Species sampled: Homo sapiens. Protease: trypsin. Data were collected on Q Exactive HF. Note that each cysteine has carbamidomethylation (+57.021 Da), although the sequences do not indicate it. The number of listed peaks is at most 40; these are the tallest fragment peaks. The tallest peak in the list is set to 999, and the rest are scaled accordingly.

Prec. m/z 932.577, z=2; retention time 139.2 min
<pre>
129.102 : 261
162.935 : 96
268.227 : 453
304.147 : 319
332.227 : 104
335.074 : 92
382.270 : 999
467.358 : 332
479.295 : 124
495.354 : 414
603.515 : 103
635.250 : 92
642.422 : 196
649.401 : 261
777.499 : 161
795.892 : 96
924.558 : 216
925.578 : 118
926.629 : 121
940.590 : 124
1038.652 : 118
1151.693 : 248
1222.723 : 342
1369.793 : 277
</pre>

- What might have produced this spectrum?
  [Myristoyl]-GNIFANLFKGLFGKK - high, 90%

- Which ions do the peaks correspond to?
  382.270: b2+ | 268.227: b1+ | 495.354: b3+ | 1222.723: y11+ | 467.358: a3+ | 1369.793: y12+ | 129.102: y1-H2O+ | 649.401: y6+ | 1151.693: y10+ | 924.558: y8+ | 642.422: b4+ | 777.499: y7+ | 479.295: y4+ | 940.590: b7+ | 332.227: y3+

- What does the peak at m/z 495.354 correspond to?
  Ion b3+ is the peak at m/z 495.354: the first 3 residues (GNI), charge 1+.

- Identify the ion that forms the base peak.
  The ion at m/z 382.270 is b2+, corresponding to the first 2 residues (GN), charge 1+.

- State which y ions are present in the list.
  y3, y4, y6, y7, y8, y10, y11 and y12.